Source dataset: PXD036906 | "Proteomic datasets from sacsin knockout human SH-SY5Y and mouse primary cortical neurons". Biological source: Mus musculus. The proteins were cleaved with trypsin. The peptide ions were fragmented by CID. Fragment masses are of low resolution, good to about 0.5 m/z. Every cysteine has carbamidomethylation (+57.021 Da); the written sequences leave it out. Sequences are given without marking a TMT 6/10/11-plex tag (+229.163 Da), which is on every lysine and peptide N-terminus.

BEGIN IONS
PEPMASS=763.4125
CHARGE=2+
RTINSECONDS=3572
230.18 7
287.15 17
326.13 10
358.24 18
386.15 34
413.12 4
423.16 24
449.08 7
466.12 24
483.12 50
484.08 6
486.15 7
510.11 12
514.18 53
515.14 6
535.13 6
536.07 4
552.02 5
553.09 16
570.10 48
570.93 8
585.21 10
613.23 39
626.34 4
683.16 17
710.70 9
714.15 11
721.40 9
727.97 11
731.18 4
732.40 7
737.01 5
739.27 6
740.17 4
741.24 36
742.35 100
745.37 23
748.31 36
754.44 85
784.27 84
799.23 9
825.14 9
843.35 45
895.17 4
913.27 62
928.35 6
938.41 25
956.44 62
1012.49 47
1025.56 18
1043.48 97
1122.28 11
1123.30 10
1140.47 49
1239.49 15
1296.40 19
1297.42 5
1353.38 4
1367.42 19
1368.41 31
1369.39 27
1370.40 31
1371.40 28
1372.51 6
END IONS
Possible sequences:
1. GVQVETISPGD(-h2o)GR (80%)
Neutral mass: 1524.810 Da
Identified fragments: 483.12 is y5, 570.10 is y6 +S, 683.16 is y7 +I, 784.27 is y8 +T, 913.27 is y9 +E, 1012.49 is y10 +V, 1140.47 is y11 +Q, 1239.49 is y12 +V, 287.15 is b1 +G, 514.18 is b3 +VQ, 613.23 is b4 +V, 742.35 is b5 +E, 843.35 is b6 +T, 956.44 is b7 +I, 1043.48 is b8 +S, 466.12 is y5-NH3, 552.02 is y6-H2O, 553.09 is y6-NH3, 895.17 is y9-H2O, 938.41 is b7-H2O, 1025.56 is b8-H2O, 358.24 is a2, 486.15 is a3, 585.21 is a4, 386.15 is b2 or y4, 754.44 is p-H2O++, 484.08 is y5 13C, 515.14 is b3 13C, 570.93 is y6 13C